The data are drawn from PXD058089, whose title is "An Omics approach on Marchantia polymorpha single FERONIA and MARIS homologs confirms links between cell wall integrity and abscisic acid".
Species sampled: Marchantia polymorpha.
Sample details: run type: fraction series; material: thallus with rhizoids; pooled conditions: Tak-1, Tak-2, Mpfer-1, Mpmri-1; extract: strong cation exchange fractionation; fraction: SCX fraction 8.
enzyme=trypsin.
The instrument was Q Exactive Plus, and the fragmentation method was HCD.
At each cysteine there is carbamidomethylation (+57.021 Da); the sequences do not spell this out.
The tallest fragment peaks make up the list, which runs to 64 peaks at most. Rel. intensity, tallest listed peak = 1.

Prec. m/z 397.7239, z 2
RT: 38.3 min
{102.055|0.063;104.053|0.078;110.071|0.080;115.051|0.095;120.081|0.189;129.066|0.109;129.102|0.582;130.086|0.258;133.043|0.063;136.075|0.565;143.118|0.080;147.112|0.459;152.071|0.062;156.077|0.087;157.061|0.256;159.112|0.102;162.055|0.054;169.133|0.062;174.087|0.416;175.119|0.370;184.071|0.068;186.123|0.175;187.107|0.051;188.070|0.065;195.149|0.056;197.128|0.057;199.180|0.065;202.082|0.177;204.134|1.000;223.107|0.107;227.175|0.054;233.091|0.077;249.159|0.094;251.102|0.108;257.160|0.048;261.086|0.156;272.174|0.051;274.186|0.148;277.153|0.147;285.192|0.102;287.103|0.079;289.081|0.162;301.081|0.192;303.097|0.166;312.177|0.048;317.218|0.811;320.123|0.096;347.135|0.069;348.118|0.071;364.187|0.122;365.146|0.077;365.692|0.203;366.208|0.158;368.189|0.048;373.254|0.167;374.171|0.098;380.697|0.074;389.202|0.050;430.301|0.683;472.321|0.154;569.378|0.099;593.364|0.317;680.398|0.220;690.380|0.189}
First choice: NSYLLGK
Posterior probability: 0.99
Mods: none; Mass error: -0.2 ppm; Share of listed intensity explained: 61%; Bond coverage: 6 of 6; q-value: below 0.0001; Protein's organism: Marchantia polymorpha
Assignments: [(147.112, "y1"), (204.134, "y2"), (317.218, "y3"), (430.301, "y4"), (593.364, "y5"), (680.398, "y6"), (202.082, "b2"), (365.146, "b3"), (129.102, "y1-H2O"), (130.086, "y1-NH3"), (186.123, "y2-H2O"), (187.107, "y2-NH3"), (184.071, "b2-H2O"), (347.135, "b3-H2O"), (348.118, "b3-NH3"), (174.087, "a2"), (199.180, "internal LL-CO"), (223.107, "internal SY-CO"), (227.175, "internal LL"), (233.091, "internal SY-H2O"), (249.159, "internal YL-CO"), (251.102, "internal SY"), (277.153, "internal YL"), (364.187, "internal SYL"), (136.075, "imm Y")]